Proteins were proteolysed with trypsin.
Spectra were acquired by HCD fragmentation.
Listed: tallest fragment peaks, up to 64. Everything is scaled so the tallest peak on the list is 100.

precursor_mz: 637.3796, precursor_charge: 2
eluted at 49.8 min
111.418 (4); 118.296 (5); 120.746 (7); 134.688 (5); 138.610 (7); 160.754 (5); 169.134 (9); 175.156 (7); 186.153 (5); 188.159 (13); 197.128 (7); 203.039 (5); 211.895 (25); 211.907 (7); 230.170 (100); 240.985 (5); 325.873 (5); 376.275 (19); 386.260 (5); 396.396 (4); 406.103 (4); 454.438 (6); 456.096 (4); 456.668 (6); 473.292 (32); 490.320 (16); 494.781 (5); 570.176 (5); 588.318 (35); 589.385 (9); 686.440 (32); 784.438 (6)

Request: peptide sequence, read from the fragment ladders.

For the precursor at m/z 637.3796 in charge state 2+, the neutral mass is 1272.745 Da.

Start at 19.018 (water plus a proton) and follow the y series from the C-terminus:
y1 376.275: +357.257 = K(+229.16)
y2 490.320: +114.045 = N
y3 589.385: +99.065 = V
y4 686.440: +97.055 = P
Subtracting the last y ion from MH+: 587.31 = a gap of unknown composition

b ions: N-terminus first, starting mass one proton (1.007):
b2 473.292: +472.285 = a gap, perhaps D + K(+229.16)
b3 588.318: +115.026 = D
b5 784.438: +196.120 = a gap, perhaps P + V
Subtract the last b ion from the whole peptide (MH+, less water): 471.30 = a gap, perhaps K(+229.16) + N

Combined: [472.285]DPVNK(tmt). These steps give only the mass of each gap.

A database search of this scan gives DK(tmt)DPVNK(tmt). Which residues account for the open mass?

The gap of 472.285 is DK(tmt), calculated 472.285.
The peptide's calculated mass is 1272.744 Da.

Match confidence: 0.98
Identified fragments:
ion	m/z
intact tag	230.170
y1+	376.275
b2+	473.292
y2+	490.320
b3+	588.318
y3+	589.385
y4+	686.440
b5+	784.438